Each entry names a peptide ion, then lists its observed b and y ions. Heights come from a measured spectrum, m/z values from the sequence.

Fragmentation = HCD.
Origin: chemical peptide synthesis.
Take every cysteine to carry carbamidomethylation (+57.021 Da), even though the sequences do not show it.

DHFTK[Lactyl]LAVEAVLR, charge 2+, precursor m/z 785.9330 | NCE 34
(175.12 : 2502) <y1>,
(253.09 : 10000) <b2>,
(288.20 : 517) <y2>,
(387.27 : 202) <y3>,
(400.16 : 3574) <b3>,
(443.23 : 208) <b7^2>,
(458.31 : 1313) <y4>,
(501.21 : 923) <b4>,
(587.35 : 897) <y5>,
(686.42 : 1228) <y6>,
(701.33 : 834) <b5>,
(728.42 : 302) <y12^2>,
(757.46 : 3521) <y7>,
(814.41 : 682) <b6>,
(870.54 : 3462) <y8>,
(885.45 : 492) <b7>,
(1070.66 : 2874) <y9>,
(1171.70 : 6519) <y10>,
(1318.77 : 6294) <y11>

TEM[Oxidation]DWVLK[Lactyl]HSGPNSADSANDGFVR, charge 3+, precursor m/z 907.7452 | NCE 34
(175.12 : 6201) <y1>,
(231.10 : 4163) <b2>,
(378.13 : 1221) <b3>,
(478.28 : 10000) <y4>,
(493.16 : 2336) <b4>,
(593.30 : 1871) <y5>,
(679.24 : 1293) <b5>,
(707.35 : 2137) <y6>,
(778.38 : 2018) <y7>,
(815.86 : 3660) <y16^2>,
(865.42 : 8613) <y8>,
(915.92 : 1627) <y17^2>,
(972.46 : 1692) <y18^2>,
(980.44 : 5781) <y9>,
(1022.00 : 2057) <y19^2>,
(1051.48 : 3245) <y10>,
(1138.51 : 2930) <y11>,
(1252.56 : 1376) <y12>,
(1349.61 : 2515) <y13>,
(1406.63 : 5947) <y14>,
(1493.66 : 4358) <y15>,
(1630.72 : 2239) <y16>

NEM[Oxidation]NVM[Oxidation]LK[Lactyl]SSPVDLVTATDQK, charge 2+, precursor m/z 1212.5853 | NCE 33
(147.11 : 3232) <y1>,
(244.09 : 2400) <b2>,
(275.17 : 4321) <y2>,
(390.20 : 2124) <y3>,
(391.13 : 4216) <b3>,
(491.25 : 4153) <y4>,
(505.17 : 2837) <b4>,
(562.28 : 4041) <y5>,
(604.24 : 3872) <b5>,
(663.33 : 10000) <y6>,
(751.27 : 1997) <b6>,
(762.40 : 3064) <y7>,
(875.48 : 4429) <y8>,
(990.51 : 2334) <y9>,
(1186.63 : 4153) <y11>,
(1360.70 : 3740) <y13>,
(1560.81 : 3228) <y14>

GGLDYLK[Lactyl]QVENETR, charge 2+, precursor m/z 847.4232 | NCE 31
(115.05 : 438) <b2>,
(175.12 : 10000) <y1>,
(228.13 : 4187) <b3>,
(276.17 : 4697) <y2>,
(343.16 : 6367) <b4>,
(506.22 : 2546) <b5>,
(519.25 : 3464) <y4>,
(619.31 : 2859) <b6>,
(648.29 : 4548) <y5>,
(676.35 : 1550) <y10^2>,
(709.84 : 503) <b12^2>,
(733.86 : 148) <y11^2>,
(747.36 : 5908) <y6>,
(790.40 : 1774) <y12^2>,
(818.91 : 801) <y13^2>,
(875.42 : 9463) <y7>,
(1075.54 : 7896) <y8>,
(1188.62 : 4639) <y9>

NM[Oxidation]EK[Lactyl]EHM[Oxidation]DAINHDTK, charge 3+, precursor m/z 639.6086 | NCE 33
(147.11 : 1539) <y1>,
(248.16 : 10000) <y2>,
(262.09 : 2751) <b2>,
(614.29 : 3352) <y5>,
(727.37 : 1755) <y6>,
(763.85 : 2856) <y12^2>,
(913.44 : 2881) <y8>

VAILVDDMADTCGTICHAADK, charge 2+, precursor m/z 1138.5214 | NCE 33
(147.11 : 2512) <y1>,
(171.11 : 4280) <b2>,
(262.14 : 1329) <y2>,
(284.20 : 10000) <b3>,
(333.18 : 1059) <y3>,
(397.28 : 3777) <b4>,
(404.21 : 968) <y4>,
(496.35 : 969) <b5>,
(541.27 : 2532) <y5>,
(701.30 : 1840) <y6>,
(814.39 : 706) <y7>,
(972.46 : 1230) <y9>,
(1233.54 : 1130) <y11>,
(1872.83 : 2283) <b17>

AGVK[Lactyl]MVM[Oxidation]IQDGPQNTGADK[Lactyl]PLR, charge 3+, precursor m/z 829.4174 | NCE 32
(129.07 : 584) <b2>,
(175.12 : 3792) <y1>,
(228.13 : 1277) <b3>,
(288.20 : 360) <y2>,
(329.68 : 66) <b6^2>,
(350.70 : 462) <y5^2>,
(385.26 : 5898) <y3>,
(403.20 : 1193) <b7^2>,
(414.73 : 463) <y7^2>,
(428.25 : 3206) <b4>,
(559.29 : 3455) <b5>,
(585.37 : 5249) <y4>,
(634.83 : 1942) <y11^2>,
(658.36 : 2502) <b6>,
(663.34 : 666) <y12^2>,
(700.40 : 4055) <y5>,
(722.35 : 56) <b13^2>,
(771.44 : 1417) <y6>,
(779.37 : 87) <b14^2>,
(784.89 : 127) <y14^2>,
(805.39 : 2507) <b7>,
(828.46 : 10000) <y7>,
(893.93 : 202) <b17^2>,
(918.48 : 1218) <b8>,
(929.51 : 4031) <y8>,
(951.44 : 106) <b18^2>,
(1043.55 : 5732) <y9>,
(1046.54 : 174) <b9>,
(1100.02 : 156) <b20^2>,
(1161.56 : 574) <b10>,
(1171.61 : 454) <y10>,
(1218.59 : 483) <b11>,
(1268.66 : 560) <y11>,
(1325.68 : 859) <y12>,
(1440.71 : 919) <y13>,
(1557.74 : 74) <b14>,
(1658.79 : 42) <b15>,
(1681.85 : 49) <y15>

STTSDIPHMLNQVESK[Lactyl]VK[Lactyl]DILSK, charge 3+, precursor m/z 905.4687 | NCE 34
(147.11 : 6470) <y1>,
(189.09 : 5488) <b2>,
(234.14 : 7197) <y2>,
(347.23 : 6909) <y3>,
(460.31 : 5264) <y4>,
(492.19 : 2490) <b5>,
(575.34 : 7983) <y5>,
(605.28 : 1338) <b6>,
(775.46 : 9888) <y6>,
(874.52 : 10000) <y7>,
(970.43 : 2067) <b9>,
(1055.56 : 2861) <y17^2>,
(1074.64 : 3254) <y8>,
(1161.67 : 9604) <y9>,
(1197.56 : 2133) <b11>,
(1290.72 : 7280) <y10>,
(1325.62 : 3376) <b12>,
(1389.78 : 2798) <y11>,
(1424.68 : 1581) <b13>,
(1553.73 : 1614) <b14>

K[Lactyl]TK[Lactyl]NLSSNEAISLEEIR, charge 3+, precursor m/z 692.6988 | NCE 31
(175.12 : 3860) <y1>,
(288.20 : 2108) <y2>,
(365.21 : 53) <b5^2>,
(373.71 : 594) <y6^2>,
(408.73 : 1423) <b6^2>,
(417.25 : 1292) <y3>,
(502.29 : 925) <b3>,
(509.26 : 897) <b8^2>,
(546.29 : 2367) <y4>,
(573.79 : 2102) <b9^2>,
(609.30 : 601) <b10^2>,
(616.33 : 1581) <b4>,
(659.37 : 1279) <y5>,
(729.41 : 2043) <b5>,
(730.88 : 220) <y13^2>,
(746.40 : 10000) <y6>,
(859.49 : 3359) <y7>,
(903.48 : 660) <b7>,
(930.53 : 3406) <y8>,
(1017.52 : 529) <b8>,
(1059.57 : 706) <y9>,
(1146.56 : 337) <b9>,
(1173.61 : 267) <y10>,
(1217.60 : 539) <b10>,
(1260.64 : 149) <y11>

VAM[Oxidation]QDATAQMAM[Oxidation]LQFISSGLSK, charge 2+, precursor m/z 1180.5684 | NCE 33
(171.11 : 2544) <b2>,
(234.14 : 2952) <y2>,
(318.15 : 2866) <b3>,
(347.23 : 917) <y3>,
(404.25 : 3389) <y4>,
(491.28 : 3240) <y5>,
(561.23 : 1819) <b5>,
(578.31 : 10000) <y6>,
(691.40 : 3625) <y7>,
(838.47 : 4111) <y8>,
(966.53 : 2454) <y9>,
(1079.61 : 1401) <y10>,
(1226.64 : 814) <y11>,
(1297.68 : 1610) <y12>,
(1428.72 : 935) <y13>

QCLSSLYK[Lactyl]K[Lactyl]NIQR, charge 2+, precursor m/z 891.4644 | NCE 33
(175.12 : 4312) <y1>,
(303.18 : 2266) <y2>,
(416.26 : 995) <y3>,
(530.30 : 2688) <y4>,
(730.42 : 4658) <y5>,
(930.54 : 6221) <y6>,
(1093.60 : 10000) <y7>,
(1206.68 : 4036) <y8>,
(1293.72 : 4319) <y9>,
(1380.75 : 8047) <y10>,
(1493.83 : 4673) <y11>

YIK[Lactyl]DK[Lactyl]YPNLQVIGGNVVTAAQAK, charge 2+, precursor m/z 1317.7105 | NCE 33
(147.11 : 1094) <y1>,
(218.15 : 1794) <y2>,
(277.15 : 1290) <b2>,
(346.21 : 1874) <y3>,
(417.25 : 4963) <y4>,
(477.27 : 6558) <b3>,
(488.28 : 4644) <y5>,
(589.33 : 8667) <y6>,
(592.30 : 4397) <b4>,
(688.40 : 3550) <y7>,
(787.47 : 939) <y8>,
(792.41 : 3296) <b5>,
(867.46 : 717) <b14^2>,
(901.51 : 1219) <y9>,
(955.48 : 1736) <b6>,
(958.53 : 2495) <y10>,
(1015.55 : 10000) <y11>,
(1128.64 : 6680) <y12>,
(1227.71 : 3037) <y13>,
(1355.76 : 1501) <y14>,
(1679.94 : 7603) <y17>

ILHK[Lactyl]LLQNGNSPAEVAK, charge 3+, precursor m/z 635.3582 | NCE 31
(147.11 : 10000) <y1>,
(218.15 : 1711) <y2>,
(227.18 : 187) <b2>,
(307.68 : 2166) <y6^2>,
(317.22 : 374) <y3>,
(339.22 : 450) <b5^2>,
(351.20 : 378) <y7^2>,
(364.23 : 754) <b3>,
(395.76 : 836) <b6^2>,
(436.73 : 124) <y9^2>,
(446.26 : 923) <y4>,
(459.79 : 86) <b7^2>,
(493.75 : 74) <y10^2>,
(517.30 : 684) <y5>,
(545.32 : 263) <b9^2>,
(564.35 : 2261) <b4>,
(614.32 : 290) <y12^2>,
(614.35 : 3574) <y6>,
(645.86 : 179) <b11^2>,
(677.43 : 3809) <b5>,
(701.38 : 1346) <y7>,
(790.52 : 2286) <b6>,
(815.43 : 764) <y8>,
(872.45 : 1055) <y9>,
(918.58 : 859) <b7>,
(986.49 : 1060) <y10>,
(1089.64 : 236) <b9>,
(1114.55 : 222) <y11>,
(1203.68 : 93) <b10>,
(1290.72 : 150) <b11>